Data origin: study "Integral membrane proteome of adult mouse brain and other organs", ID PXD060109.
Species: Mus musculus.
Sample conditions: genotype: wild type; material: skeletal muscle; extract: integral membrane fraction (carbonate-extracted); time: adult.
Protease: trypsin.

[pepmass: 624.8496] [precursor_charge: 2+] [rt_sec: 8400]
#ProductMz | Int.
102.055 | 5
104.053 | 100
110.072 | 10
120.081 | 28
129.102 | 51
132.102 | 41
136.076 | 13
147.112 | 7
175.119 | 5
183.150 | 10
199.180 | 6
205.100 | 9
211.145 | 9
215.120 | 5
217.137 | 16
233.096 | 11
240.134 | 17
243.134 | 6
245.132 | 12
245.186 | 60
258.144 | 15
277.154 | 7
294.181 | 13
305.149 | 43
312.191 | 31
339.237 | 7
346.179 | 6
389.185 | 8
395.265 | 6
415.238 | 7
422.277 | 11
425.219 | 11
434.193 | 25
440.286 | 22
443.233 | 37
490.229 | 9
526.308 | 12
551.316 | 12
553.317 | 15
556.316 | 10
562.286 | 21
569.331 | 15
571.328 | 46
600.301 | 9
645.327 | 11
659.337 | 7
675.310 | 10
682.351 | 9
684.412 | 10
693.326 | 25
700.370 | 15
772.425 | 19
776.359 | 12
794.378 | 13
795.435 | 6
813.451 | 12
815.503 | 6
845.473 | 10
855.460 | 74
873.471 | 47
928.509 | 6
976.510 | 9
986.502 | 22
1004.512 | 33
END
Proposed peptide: [Formyl]-YLEKPITMLL
Certainty: highly likely
Mods: formylation on the N-terminus | Molecular formula: C59H97N11O16S | Intensity explained: 66% | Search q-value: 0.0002 | Protein's organism: Mus musculus | Measured neutral mass: 1247.685 Da
Fragment annotation:
ion	m/z
M immonium	104.053
b7-H2O	855.460
y2	245.186
b7	873.471
b2	305.149
y1	132.102
int(PITM)	443.233
b8	1004.512
int(PIT)	312.191
b3	434.193
b8-H2O	986.502
int(KPIT)	440.286
b4	562.286
b6	772.425
int(EK-H2O)	240.134
int(ML-CO)	217.137
int(EK)	258.144
int(PIT-H2O)	294.181
Y immonium	136.076
int(ML)	245.132
int(TM)	233.096
int(PITML)	556.316
int(PI-CO)	183.150
a7	845.473
int(PI)	211.145
int(TM-CO)	205.100
a8	976.510
a2	277.154
b5	659.337
int(KPI)	339.237
y7	815.503
int(LE)	243.134
int(ITM)	346.179
E immonium	102.055